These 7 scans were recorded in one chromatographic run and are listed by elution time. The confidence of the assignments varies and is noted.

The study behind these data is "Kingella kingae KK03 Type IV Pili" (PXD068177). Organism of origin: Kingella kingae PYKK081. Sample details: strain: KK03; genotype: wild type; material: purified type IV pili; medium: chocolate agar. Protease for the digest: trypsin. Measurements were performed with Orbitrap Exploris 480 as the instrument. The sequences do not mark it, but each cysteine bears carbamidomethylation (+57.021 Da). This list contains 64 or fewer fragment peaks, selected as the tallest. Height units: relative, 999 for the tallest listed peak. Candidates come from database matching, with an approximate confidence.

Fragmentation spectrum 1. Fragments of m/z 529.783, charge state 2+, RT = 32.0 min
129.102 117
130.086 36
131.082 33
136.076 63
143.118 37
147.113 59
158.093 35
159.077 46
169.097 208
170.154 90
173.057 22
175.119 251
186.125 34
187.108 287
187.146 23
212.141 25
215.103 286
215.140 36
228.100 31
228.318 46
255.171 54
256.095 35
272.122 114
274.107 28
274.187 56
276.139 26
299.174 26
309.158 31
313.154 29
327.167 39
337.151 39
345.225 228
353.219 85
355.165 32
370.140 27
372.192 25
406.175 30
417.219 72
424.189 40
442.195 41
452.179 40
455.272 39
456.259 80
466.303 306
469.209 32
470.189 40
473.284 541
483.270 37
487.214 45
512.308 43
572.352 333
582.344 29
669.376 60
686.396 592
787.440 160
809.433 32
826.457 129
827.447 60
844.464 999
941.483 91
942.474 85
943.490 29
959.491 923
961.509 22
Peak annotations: 175.119 y1+; 274.187 y2+; 345.225 y3+; 473.284 y4+; 572.352 y5+; 686.396 y6+; 787.440 y7+; 844.464 y8+; 959.491 y9+; 215.103 b2+; 272.122 b3+; 487.214 b5+; 158.093 y1-NH3+; 455.272 y4-H2O+; 456.259 y4-NH3+; 826.457 y8-H2O+; 941.483 y9-H2O+; 355.165 b4-H2O+; 469.209 b5-H2O+; 470.189 b5-NH3+; 187.108 a2+; 131.082 internal-GT-CO; 159.077 internal-GT; 173.057 internal-N[+0.9840]G; 299.174 internal-VQA
Interpretation: VN[+0.9840]GTNVQAVR
Confidence in the match: 99%
Order taken from the database: none

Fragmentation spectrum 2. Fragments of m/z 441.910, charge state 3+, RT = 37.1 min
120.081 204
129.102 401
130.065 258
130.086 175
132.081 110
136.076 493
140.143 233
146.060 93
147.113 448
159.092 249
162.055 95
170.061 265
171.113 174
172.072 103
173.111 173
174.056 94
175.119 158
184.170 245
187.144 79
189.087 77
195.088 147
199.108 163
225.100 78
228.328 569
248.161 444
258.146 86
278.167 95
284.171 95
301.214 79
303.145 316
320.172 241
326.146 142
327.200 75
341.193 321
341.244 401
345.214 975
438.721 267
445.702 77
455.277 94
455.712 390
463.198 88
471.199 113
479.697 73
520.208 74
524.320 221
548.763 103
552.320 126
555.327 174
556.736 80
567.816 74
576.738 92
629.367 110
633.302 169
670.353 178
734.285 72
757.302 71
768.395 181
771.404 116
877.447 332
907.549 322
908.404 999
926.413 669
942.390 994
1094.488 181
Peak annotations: 147.113 y1+; 284.171 y2+; 341.193 y3+; 555.327 y5+; 278.167 y5++; 670.353 y6+; 771.404 y7+; 567.816 y10++; 189.087 b2+; 326.146 b3+; 552.320 b5+; 768.395 b7+; 129.102 y1-H2O+; 130.086 y1-NH3+; 524.320 a5+
Interpretation: TSHLITDTLGHK at M+1
Confidence in the match: 85%
Other candidates: another sequence or form, probability 15%
Order taken from the database: T1-S2, T8-L9

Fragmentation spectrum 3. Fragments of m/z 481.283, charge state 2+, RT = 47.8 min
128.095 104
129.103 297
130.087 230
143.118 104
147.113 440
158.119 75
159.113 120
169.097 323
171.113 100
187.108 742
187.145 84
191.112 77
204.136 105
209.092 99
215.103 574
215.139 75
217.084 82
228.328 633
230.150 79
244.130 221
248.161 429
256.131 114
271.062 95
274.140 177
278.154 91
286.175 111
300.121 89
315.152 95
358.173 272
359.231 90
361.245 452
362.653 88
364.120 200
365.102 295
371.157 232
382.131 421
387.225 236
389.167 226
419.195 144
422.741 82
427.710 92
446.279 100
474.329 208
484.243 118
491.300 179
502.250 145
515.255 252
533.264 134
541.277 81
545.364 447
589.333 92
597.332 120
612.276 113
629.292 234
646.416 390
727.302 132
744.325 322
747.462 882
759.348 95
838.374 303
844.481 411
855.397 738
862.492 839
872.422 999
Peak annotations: 147.113 y1+; 248.161 y2+; 361.245 y3+; 474.329 y4+; 545.364 y5+; 646.416 y6+; 747.462 y7+; 862.492 y8+; 215.103 b2+; 129.103 y1-H2O+; 130.087 y1-NH3+; 230.150 y2-H2O+; 844.481 y8-H2O+; 422.741 y8-H2O++; 187.108 a2+; 256.131 internal-TTA-H2O; 274.140 internal-TTA; 286.175 internal-TAI; 387.225 internal-TTAI; 389.167 internal-DTTA
Interpretation: VDTTAIITK
Confidence in the match: 99%
Order taken from the database: none

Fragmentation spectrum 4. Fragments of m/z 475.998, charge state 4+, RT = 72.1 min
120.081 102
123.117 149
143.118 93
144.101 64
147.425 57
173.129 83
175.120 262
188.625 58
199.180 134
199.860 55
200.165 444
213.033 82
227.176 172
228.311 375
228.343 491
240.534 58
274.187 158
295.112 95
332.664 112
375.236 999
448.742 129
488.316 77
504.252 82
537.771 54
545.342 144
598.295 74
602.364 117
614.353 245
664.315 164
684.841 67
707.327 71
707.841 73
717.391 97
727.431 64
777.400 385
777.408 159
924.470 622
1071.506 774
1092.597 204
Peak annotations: 175.120 y1+; 274.187 y2+; 375.236 y3+; 488.316 y4+; 545.342 y5+; 602.364 y6+; 717.391 y7+; 664.315 b6+; 332.664 b6++; 777.400 b7+; 924.470 b8+; 1071.506 b9+; 707.327 b13++; 295.112 internal-FM[+15.9949]; 120.081 immonium F
Interpretation: DSARPHLFM[+15.9949]IN[+0.9840]GGITVR
Confidence in the match: 90%
Order taken from the database: D1-H6

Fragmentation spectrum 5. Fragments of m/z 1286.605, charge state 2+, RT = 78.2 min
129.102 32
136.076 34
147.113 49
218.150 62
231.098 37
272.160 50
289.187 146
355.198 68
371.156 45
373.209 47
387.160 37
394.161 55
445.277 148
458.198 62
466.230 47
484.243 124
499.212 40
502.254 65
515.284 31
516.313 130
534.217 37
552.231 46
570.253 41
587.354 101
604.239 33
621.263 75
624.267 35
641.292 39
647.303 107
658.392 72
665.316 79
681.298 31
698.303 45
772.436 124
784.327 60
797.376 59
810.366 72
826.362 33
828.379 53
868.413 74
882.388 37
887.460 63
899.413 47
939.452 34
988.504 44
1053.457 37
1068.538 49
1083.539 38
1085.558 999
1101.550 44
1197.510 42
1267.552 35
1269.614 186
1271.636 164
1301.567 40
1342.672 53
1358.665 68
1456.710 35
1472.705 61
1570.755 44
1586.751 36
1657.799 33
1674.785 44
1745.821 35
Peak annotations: none
Interpretation: unassigned

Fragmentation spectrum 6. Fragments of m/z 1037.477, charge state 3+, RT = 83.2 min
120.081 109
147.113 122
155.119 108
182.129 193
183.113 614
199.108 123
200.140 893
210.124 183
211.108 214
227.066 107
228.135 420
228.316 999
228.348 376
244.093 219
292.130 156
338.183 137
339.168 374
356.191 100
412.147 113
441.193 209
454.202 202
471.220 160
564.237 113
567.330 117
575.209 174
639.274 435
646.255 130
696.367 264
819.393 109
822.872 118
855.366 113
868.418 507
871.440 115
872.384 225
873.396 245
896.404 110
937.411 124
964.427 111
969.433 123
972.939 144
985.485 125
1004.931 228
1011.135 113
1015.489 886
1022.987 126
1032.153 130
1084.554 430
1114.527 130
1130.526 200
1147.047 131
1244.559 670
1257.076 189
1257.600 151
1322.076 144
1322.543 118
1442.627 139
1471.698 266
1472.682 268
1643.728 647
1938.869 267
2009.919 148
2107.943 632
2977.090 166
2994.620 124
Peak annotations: 147.113 y1+; 567.330 y4+; 696.367 y5+; 868.418 y7+; 1015.489 y8+; 1130.526 y9+; 1244.559 y10+; 1471.698 y12+; 1643.728 y14+; 969.433 y16++; 1004.931 y17++; 2107.943 y18+; 228.135 b2+; 356.191 b3+; 471.220 b4+; 972.939 y17-CH4SO++; 210.124 b2-H2O+; 211.108 b2-NH3+; 338.183 b3-H2O+; 339.168 b3-NH3+; 639.274 b6-NH3+; 872.384 b8-H2O+; 985.485 b9-H2O+; 1084.554 b10-H2O+; 200.140 a2+; 244.093 internal-QD; 292.130 internal-GYA; 120.081 immonium F
Interpretation: QVQDQGYAIVAFM[+15.9949]GDNLNDFGDETYRK
Confidence in the match: 99%
Order taken from the database: Q1-V2, Q5-I9, F12-M13, G14-D15, N16-L17, G21-D22, T24-R26

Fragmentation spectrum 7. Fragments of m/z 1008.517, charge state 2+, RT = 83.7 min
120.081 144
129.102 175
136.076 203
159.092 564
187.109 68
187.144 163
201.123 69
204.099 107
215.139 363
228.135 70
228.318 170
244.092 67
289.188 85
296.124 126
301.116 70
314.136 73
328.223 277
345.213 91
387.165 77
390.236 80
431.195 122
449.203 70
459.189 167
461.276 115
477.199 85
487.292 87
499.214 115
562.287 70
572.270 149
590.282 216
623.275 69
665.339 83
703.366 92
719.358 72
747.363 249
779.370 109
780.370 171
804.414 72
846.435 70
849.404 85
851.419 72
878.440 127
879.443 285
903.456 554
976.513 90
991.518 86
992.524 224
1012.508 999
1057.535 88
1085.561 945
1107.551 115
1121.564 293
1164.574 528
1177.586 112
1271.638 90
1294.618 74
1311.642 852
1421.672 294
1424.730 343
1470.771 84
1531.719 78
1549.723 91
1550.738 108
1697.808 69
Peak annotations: 804.414 y7+; 1107.551 y10+; 1164.574 y11+; 1311.642 y12+; 1424.730 y13+; 314.136 b3+; 477.199 b4+; 590.282 b5+; 703.366 b6+; 129.102 y1-H2O+; 1294.618 y12-NH3+; 296.124 b3-H2O+; 459.189 b4-H2O+; 572.270 b5-H2O+; 449.203 a4+; 562.287 a5+; 390.236 internal-YLI; 487.292 internal-PYLI; 120.081 immonium F; 136.076 immonium Y
Interpretation: ESPYLIFGTTTDNTVVEK at M+2
Confidence in the match: 90%
Order taken from the database: E1-P3, D12-K18